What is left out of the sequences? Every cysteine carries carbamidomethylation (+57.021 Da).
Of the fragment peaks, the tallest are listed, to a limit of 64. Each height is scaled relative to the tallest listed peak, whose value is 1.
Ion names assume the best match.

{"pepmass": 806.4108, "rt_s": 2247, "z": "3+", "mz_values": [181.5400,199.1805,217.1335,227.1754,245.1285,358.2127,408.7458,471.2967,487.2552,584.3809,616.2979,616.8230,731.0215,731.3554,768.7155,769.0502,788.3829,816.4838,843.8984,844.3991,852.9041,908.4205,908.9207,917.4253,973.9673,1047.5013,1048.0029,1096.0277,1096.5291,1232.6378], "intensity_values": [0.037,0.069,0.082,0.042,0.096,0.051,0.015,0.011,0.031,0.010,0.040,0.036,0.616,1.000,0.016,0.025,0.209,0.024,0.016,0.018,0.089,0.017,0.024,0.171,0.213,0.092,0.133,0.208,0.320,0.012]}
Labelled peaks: 816.4838 = y6, 408.7458 = y6²⁺, 1232.6378 = y10, 616.8230 = y10²⁺, 788.3829 = y13²⁺, 852.9041 = y14²⁺, 917.4253 = y15²⁺, 973.9673 = y16²⁺, 1047.5013 = y17²⁺, 1096.0277 = y18²⁺, 731.0215 = y18³⁺, 768.7155 = y19³⁺, 227.1754 = b2, 471.2967 = b4, 584.3809 = b5, 843.8984 = y14-H2O²⁺, 908.4205 = y15-H2O²⁺, 908.9207 = y15-NH3²⁺, 199.1805 = a2, 217.1335 = int. PF-CO, 245.1285 = int. PF, 358.2127 = int. LPF, 487.2552 = int. PFLE, 616.2979 = int. PFLEE, 731.3554 = y18³⁺ M+1, 769.0502 = y19³⁺ M+1, 844.3991 = y14-H2O²⁺ M+1, 1048.0029 = y17²⁺ M+1, 1096.5291 = y18²⁺ M+1
Peptide candidates: {"LLPFLEEPMDTEADLQFRPR": "probable"}
Modified residues: none; Molecular formula: C109H169N27O33S; Error: +0.4 ppm; Backbone bonds with an ion: 9 of 19; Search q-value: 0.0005; From protein: 26S proteasome non-ATPase regulatory subunit 3 (PSMD3, O43242); Species: Homo sapiens

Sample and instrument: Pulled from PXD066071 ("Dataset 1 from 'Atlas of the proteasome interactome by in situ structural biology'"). Source organism: Homo sapiens. Conditions of this sample: treatment: in situ SDA crosslinking with UV; fraction: SEC fraction 5. The protein sample was treated with trypsin for digestion. MS used: Orbitrap Eclipse.